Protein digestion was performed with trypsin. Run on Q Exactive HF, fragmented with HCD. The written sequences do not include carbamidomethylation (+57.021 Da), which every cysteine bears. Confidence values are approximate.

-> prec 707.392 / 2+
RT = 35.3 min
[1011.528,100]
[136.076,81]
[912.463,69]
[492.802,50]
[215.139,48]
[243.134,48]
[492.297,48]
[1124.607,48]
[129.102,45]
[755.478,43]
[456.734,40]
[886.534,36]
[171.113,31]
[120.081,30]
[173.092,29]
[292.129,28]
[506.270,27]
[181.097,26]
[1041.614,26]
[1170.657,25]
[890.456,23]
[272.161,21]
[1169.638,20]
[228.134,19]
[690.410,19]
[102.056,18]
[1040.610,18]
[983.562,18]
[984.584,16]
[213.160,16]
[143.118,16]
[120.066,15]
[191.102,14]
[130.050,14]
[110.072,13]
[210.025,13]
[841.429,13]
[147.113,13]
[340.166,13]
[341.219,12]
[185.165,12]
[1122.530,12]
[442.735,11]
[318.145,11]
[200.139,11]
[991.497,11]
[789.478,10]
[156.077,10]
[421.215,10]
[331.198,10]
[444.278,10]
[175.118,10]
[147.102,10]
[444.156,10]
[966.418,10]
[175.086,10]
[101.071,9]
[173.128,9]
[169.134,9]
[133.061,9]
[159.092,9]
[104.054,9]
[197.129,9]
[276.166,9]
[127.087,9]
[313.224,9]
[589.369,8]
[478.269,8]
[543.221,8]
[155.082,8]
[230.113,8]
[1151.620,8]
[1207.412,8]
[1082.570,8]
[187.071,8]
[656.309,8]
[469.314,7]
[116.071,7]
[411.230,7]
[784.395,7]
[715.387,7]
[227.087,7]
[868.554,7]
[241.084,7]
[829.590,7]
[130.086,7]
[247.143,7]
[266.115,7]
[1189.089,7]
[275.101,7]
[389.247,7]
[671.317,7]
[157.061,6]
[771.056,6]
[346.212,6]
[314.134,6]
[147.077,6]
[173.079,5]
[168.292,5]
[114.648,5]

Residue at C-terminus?
Threonine, T.

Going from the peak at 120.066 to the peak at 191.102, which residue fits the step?
With a residue mass of 71.037, alanine (A) matches the gap of 71.036.

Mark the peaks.
102.06 = y1-H2O, 120.07 = y1, 143.12 = a2, 171.11 = b2, 173.09 = y2-H2O, 191.10 = y2, 200.14 = a3, 228.13 = b3, 272.16 = y3-H2O, 313.22 = a4, 341.22 = b4, 421.22 = b8^2, 444.16 = PDCA internal, 456.73 = b9^2, 469.31 = b5, 506.27 = b10^2, 543.22 = PDCAV internal, 656.31 = PDCAVI internal, 715.39 = y7-H2O, 841.43 = b8, 912.46 = b9, 1011.53 = b10, 1124.61 = b11, 1169.64 = y11-NH3

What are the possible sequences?
LGGLKPDCAVIVAT
Confidence: secure, 99%
Other candidates: -

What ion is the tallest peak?
It is b10 at m/z 1011.528: the first 10 residues (LGGLKPDCAV), charge 1+.

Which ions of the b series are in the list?
b2, b3, b4, b5, b8, b9, b10 and b11.

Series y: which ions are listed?
y1 and y2.

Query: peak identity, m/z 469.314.
m/z 469.314 represents b5, namely the first 5 residues (LGGLK), charge 1+.